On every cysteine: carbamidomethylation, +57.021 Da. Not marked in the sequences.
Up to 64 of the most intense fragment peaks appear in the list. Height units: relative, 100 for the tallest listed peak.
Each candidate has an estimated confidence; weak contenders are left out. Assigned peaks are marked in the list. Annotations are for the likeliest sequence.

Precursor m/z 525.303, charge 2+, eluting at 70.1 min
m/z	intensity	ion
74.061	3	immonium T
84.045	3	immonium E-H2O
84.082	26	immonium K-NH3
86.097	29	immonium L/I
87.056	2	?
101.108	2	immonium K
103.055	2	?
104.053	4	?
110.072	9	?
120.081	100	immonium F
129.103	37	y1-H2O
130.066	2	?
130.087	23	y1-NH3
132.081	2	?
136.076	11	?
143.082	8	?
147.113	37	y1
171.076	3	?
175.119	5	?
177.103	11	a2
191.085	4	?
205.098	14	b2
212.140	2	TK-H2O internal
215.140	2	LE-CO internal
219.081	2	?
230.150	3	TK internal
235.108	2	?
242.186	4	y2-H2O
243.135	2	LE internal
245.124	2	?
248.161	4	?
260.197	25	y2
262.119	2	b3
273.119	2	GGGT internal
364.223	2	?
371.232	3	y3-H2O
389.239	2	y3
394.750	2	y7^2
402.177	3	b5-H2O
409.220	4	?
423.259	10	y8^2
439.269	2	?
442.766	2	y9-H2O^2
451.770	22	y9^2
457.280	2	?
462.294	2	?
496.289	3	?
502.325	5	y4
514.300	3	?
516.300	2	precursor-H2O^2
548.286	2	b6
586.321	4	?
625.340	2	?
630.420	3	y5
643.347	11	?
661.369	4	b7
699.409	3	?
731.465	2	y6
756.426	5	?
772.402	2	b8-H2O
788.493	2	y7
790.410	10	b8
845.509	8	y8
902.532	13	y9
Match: FGGGTKLEIK (possible, 50%); FGGGTKLELK (possible, 50%)
The sequence fits with Ile and with Leu.

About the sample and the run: The enzyme used for digestion was trypsin. How were the spectra acquired? On Q Exactive HF, using HCD.